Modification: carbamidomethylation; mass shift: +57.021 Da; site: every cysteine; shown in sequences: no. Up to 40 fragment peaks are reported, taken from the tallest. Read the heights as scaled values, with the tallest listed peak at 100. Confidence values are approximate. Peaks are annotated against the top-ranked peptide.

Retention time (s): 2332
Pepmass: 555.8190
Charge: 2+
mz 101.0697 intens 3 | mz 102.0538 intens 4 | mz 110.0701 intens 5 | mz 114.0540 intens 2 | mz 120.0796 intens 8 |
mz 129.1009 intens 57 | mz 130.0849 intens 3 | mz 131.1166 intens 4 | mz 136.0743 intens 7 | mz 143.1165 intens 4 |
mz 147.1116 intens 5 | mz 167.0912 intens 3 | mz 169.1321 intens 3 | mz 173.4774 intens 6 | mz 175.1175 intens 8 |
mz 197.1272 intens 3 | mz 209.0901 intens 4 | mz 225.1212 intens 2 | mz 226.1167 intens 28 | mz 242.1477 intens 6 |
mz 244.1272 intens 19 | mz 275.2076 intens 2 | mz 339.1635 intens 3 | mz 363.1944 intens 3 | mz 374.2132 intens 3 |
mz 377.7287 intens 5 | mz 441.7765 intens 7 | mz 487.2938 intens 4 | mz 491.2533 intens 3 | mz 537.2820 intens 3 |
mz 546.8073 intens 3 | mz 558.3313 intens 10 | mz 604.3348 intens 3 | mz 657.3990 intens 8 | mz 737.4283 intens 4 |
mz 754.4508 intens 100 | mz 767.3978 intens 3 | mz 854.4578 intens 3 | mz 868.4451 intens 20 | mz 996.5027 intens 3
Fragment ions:
101.07 → Imm-Q
114.05 → b1+
169.13 → internal-PV-CO
175.12 → y1+
197.13 → internal-PV
244.13 → internal-DK
339.16 → b3-H2O+
374.21 → y3+
377.73 → y7++
441.78 → y8++
487.29 → y4+
546.81 → precursor-H2O++
558.33 → y5+
657.40 → y6+
737.43 → y7-NH3+
754.45 → y7+
Likeliest peptide: [Acetyl]-ADKPVALAQR
P(correct): 99%
Modified residues: acetylation on the N-terminus
Formula: C48H83N15O15
Theoretical neutral mass: 1109.6193 Da
Bond coverage: 8 of 9
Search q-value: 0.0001
Protein: ATP synthase subunit mitochondrial-like protein (ROHU_013509, A0A498M8D4)
Protein positions: 2-11
Organism: Labeo rohita
Observed mass: 1109.623 Da
Residues whose order the peaks leave open: A8-Q9

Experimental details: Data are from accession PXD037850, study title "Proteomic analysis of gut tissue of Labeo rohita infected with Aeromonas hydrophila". organism=Labeo rohita. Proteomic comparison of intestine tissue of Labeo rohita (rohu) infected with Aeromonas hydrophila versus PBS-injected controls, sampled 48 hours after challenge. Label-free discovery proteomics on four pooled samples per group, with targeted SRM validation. Conditions of this sample: material: intestine tissue; treatment: vehicle (PBS injection); time: 48 hours post infection. Digest: trypsin. Peptides were fragmented with HCD and the spectra were recorded on Orbitrap Fusion.